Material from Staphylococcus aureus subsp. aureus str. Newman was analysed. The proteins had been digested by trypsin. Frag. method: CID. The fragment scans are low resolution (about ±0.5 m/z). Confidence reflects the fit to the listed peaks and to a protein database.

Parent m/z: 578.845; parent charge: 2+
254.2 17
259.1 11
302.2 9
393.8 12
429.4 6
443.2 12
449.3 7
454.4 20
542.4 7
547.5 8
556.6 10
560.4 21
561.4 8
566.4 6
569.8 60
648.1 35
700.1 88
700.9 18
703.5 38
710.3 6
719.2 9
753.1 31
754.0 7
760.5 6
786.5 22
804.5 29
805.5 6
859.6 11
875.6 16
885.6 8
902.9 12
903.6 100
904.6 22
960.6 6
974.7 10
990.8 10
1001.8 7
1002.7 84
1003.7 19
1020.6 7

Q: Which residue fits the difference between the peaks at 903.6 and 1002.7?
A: Difference 99.1, in line with valine (V) (residue mass 99.1).

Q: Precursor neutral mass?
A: The expression (m/z − 1.00728) × 2 evaluates to 1155.675 Da.

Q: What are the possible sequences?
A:
1) R(+10.01)FLFETVVK(+8.01) (0.98)

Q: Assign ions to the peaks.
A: y(2) 254.2; y(4) 454.4; y(5)-NH3 566.4; p-H2O 2+ 569.8; b(5) 703.5; b(6)-H2O 786.5; b(6) 804.5; b(6) M+1 805.5; a(7) 875.6; b(7)-H2O 885.6; b(7) 903.6; b(7) M+1 904.6; a(8) 974.7; y(8) 990.8; b(8) 1002.7; b(8) M+1 1003.7

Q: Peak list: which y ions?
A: y2, y4 and y8.

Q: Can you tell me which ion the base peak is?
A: m/z: 903.6 | Ion: b(7) | Description: the first 7 residues (RFLFETV), charge 1+

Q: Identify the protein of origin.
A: Glucose-6-phosphate isomerase (pgi, A6QFH3), residues 317 to 325.